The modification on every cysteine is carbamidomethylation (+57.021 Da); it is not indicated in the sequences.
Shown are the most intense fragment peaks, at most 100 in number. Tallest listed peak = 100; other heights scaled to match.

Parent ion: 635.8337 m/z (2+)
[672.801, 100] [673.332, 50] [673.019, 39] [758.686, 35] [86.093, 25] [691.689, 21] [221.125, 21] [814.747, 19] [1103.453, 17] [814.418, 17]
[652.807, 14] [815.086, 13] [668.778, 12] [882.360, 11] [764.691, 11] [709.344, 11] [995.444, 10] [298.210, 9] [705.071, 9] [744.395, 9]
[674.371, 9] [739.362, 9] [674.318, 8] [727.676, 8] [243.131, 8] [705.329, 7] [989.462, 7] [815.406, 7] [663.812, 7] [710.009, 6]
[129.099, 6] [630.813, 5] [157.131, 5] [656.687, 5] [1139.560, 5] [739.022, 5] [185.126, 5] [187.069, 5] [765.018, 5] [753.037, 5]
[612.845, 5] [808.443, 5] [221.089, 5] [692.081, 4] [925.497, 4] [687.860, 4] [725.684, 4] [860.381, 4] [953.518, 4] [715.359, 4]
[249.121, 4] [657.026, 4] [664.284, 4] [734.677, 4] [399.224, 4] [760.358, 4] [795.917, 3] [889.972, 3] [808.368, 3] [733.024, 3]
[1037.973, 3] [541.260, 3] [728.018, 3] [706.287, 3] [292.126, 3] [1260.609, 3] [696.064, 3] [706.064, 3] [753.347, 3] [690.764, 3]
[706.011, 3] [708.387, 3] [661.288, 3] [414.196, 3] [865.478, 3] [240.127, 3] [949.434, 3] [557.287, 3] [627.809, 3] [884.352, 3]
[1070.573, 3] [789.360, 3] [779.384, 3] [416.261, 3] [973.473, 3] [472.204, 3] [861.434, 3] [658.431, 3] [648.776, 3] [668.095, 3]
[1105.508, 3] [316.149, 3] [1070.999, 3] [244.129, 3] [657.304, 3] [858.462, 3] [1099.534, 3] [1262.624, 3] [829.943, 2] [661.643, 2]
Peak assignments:
mz,ion
86.093,immonium L/I
298.210,b3
243.131,y2-H2O
157.131,a2
1139.560,b14
185.126,b2
860.381,y11
953.518,b12
973.473,y12
Potential peptides: {"ALIIGGGDGGAAGEL": "35%"}
Neutral mass: 1269.653 Da

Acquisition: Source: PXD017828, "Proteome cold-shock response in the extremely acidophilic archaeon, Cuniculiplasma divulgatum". The sample was sourced from Cuniculiplasma divulgatum. Experimental condition: strain: S5 (JCM 30642T); material: cells; medium: modified DSMZ medium 88. Proteins were proteolysed with trypsin.